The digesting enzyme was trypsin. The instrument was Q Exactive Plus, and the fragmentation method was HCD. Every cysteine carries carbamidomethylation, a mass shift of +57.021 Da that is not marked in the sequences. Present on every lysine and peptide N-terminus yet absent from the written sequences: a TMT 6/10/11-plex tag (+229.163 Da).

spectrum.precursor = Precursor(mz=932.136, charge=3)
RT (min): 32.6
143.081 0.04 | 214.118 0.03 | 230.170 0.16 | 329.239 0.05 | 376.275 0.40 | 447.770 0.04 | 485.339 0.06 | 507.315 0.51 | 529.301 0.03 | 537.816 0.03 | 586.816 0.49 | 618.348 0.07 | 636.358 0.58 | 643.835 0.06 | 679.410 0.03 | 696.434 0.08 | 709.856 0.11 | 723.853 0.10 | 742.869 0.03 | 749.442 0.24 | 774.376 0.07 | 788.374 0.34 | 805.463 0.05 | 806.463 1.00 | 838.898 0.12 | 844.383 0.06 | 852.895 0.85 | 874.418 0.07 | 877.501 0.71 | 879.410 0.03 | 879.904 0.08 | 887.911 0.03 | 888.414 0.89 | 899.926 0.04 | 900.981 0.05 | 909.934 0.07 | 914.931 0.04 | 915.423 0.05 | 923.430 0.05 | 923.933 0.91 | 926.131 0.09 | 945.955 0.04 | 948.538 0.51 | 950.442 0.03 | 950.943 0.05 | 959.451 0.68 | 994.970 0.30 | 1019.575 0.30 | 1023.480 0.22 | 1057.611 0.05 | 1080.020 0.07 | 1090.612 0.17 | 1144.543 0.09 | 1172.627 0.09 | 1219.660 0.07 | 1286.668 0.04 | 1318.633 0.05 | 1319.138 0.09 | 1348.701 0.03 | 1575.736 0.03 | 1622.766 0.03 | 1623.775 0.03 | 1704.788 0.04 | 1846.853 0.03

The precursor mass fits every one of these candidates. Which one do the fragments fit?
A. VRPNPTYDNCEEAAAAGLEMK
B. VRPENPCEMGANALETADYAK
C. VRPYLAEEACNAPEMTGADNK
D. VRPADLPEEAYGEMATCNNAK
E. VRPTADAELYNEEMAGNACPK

A, which is VRPNPTYDNCEEAAAAGLEMK.

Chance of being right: 99%
What each peak is: {"y(1)": 376.28, "y(2)": 507.32, "y(3)": 636.36, "y(4)": 749.44, "y(5)": 806.46, "y(6)": 877.50, "y(7)": 948.54, "y(8)": 1019.58, "y(9)": 1090.61, "y(10)": 1219.66, "y(11)": 1348.70, "y(13)": 1622.77, "b(1)": 329.24, "b(2)": 485.34, "b(4)": 696.43, "b(6)++": 447.77, "b(7)++": 529.30, "b(8)": 1172.63, "b(8)++": 586.82, "b(9)": 1286.67, "b(9)++": 643.84, "b(10)++": 723.85, "b(11)": 1575.74, "b(11)++": 788.37, "b(12)": 1704.79, "b(12)++": 852.90, "b(13)++": 888.41, "b(14)": 1846.85, "b(14)++": 923.93, "b(15)++": 959.45, "b(16)++": 994.97, "b(17)++": 1023.48, "b(18)++": 1080.02, "b(19)++": 1144.54, "y(3)-H2O": 618.35, "b(4)-NH3": 679.41, "b(12)-NH3++": 844.38, "b(13)-H2O++": 879.41, "b(13)-NH3++": 879.90, "b(14)-H2O++": 914.93, "b(14)-NH3++": 915.42, "b(15)-H2O++": 950.44, "prec-H2O+++": 926.13, "internal AA": 143.08, "internal AAA": 214.12, "cleaved tag": 230.17, "b(15)-H2O++ iso1": 950.94, "y(13) iso1": 1623.78}